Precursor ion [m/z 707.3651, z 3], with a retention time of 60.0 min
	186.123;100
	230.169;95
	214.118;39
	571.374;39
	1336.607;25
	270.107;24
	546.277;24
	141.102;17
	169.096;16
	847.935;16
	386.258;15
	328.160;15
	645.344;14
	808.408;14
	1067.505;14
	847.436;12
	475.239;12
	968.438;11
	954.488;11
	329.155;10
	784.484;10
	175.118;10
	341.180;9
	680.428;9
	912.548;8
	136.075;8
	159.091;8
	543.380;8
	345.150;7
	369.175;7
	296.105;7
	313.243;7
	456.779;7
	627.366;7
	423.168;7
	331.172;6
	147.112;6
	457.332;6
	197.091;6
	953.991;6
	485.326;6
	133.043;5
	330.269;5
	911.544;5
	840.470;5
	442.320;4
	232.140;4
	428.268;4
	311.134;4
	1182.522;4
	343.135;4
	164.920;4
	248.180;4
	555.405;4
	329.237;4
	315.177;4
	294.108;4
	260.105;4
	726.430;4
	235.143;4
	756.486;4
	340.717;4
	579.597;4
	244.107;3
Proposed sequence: NVNVK(tmt)PGDVC(cam)YVAGWGR
Probability: 99%
Calculated monoisotopic mass: 2119.0836 Da
Matched intensity: 74%
Bond coverage: 13 of 16
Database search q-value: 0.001
Species: Mus musculus
Residues whose order the peaks leave open: N1-V2, P6-G7, G14-W15
Assignments:
186.123 → a2
230.169 → intact tag
214.118 → b2
571.374 → internal NVK(tmt)
1336.607 → y12
270.107 → internal PGD
546.277 → y5
847.935 → y13^2+ isotope
328.160 → b3
645.344 → y6
808.408 → y7
1067.505 → y9
847.436 → y13^2+
475.239 → y4
968.438 → y8
954.488 → y15^2+ isotope
784.484 → b5
175.118 → y1
136.075 → immonium Y
159.091 → immonium W
369.175 → internal PGDV
627.366 → internal K(tmt)PGD
423.168 → internal VC(cam)Y
457.332 → internal VK(tmt)
197.091 → b2-NH3
953.991 → y15^2+
133.043 → immonium C(cam)
232.140 → y2
311.134 → b3-NH3
1182.522 → y10
260.105 → internal VC(cam)
756.486 → a5
244.107 → internal GW

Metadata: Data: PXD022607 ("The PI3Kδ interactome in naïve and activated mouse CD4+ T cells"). The sample was taken from Mus musculus. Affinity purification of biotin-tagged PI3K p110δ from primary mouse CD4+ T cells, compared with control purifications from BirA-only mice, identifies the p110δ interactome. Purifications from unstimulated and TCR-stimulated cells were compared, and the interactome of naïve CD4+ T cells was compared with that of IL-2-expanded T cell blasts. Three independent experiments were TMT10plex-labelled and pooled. Protein cleavage by trypsin. The measurements used Q Exactive Plus as the mass spectrometer and HCD for fragmentation.